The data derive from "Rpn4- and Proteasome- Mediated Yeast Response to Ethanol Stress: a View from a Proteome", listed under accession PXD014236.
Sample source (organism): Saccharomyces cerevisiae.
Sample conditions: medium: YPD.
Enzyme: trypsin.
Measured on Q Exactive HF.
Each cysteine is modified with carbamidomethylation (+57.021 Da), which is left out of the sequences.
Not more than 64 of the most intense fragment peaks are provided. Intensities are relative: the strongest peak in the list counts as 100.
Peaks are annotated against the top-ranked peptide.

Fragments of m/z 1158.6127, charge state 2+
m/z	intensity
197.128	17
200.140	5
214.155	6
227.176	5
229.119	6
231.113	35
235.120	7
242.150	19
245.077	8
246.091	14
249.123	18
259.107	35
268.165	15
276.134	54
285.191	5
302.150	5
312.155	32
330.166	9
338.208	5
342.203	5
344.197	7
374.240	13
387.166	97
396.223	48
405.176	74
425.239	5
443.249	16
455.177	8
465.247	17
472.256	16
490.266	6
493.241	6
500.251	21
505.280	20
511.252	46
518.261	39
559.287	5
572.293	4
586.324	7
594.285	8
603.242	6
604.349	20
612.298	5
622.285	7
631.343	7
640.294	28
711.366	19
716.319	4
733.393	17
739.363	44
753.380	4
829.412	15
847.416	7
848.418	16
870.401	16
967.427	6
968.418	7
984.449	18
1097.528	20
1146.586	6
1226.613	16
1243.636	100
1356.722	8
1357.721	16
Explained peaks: y3 +NIK (374.240) | y4 +M (505.280) | y5 +V (604.349) | y6 +E (733.393) | y7 +D (848.418) | y10 +GLQ (1146.586) | y11 +P (1243.636) | y12 +L (1356.722) | b3 +EFQ (405.176) | b4 +I (518.261) | b5 +I (631.343) | b7 +DT (847.416) | y11-NH3 (1226.613) | b2-H2O (259.107) | b3-H2O (387.166) | b4-H2O (500.251) | b7-H2O (829.412) | a2 (249.123) | a4 (490.266) | internal QI-CO (214.155) | internal II (227.176) | internal ID (229.119) | internal QI (242.150) | internal DE (245.077) | internal MN (246.091) | internal LPG (268.165) | internal FQ (276.134) | internal IDT-H2O (312.155) | internal IDT (330.166) | internal IID (342.203) | internal PGLQ (396.223) | internal IIDT (443.249) | internal PGLQD (511.252) | internal PGLQDE (640.294)
First choice: EFQIIDTLLPGLQDEVMNIK (firm)
PTMs: none | Elemental formula: C104H170N24O33S | Precursor mass error: +1.1 ppm | Intensity explained: 72% | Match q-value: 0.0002 | Organism: Saccharomyces cerevisiae | Order taken from the database: E1-Q3, D6-T7, G11-Q13, N18-K20